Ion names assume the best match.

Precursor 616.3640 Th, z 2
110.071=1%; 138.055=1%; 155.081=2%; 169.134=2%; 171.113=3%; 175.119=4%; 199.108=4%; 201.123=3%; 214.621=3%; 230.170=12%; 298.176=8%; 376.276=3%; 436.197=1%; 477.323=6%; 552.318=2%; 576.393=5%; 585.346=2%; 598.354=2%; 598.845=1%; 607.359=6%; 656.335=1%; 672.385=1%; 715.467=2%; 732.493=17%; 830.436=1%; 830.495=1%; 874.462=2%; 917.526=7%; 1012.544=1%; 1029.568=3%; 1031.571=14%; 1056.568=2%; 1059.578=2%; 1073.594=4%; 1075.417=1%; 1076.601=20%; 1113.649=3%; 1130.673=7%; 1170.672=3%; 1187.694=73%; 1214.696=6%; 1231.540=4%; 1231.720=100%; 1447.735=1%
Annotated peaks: [(376.276, "y1"), (477.323, "y2"), (576.393, "y3"), (732.493, "y4"), (1130.673, "y8"), (199.108, "b2"), (298.176, "b3"), (656.335, "b6"), (715.467, "y4-NH3"), (830.495, "y5-NH3"), (917.526, "y6-NH3"), (1113.649, "y8-NH3"), (171.113, "a2"), (607.359, "precursor-H2O^2"), (1231.720, "precursor"), (230.170, "whole tag")]
First choice: TPVSDRVTK(+229.16), near certain, 99%
Chemical formula: C50[13C]4H95N14[15N]O17; Explained intensity: 53%; Bond coverage: 7 of 8; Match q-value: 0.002; Source protein: Albumin (ALB, P02768); Protein's organism: Homo sapiens

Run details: organism=Homo sapiens. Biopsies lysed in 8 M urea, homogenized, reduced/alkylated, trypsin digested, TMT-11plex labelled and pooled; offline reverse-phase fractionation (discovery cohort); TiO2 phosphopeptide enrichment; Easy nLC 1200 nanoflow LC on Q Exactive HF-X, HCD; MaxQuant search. The sample: material: esophageal biopsy; multiplexed: Barrett's esophagus, paired adjacent normal and non-Barrett's control biopsies. The proteins had been digested by trypsin. Spectra from Q Exactive HF-X. Fragments with a clear isotope pattern were recalculated as singly charged ions.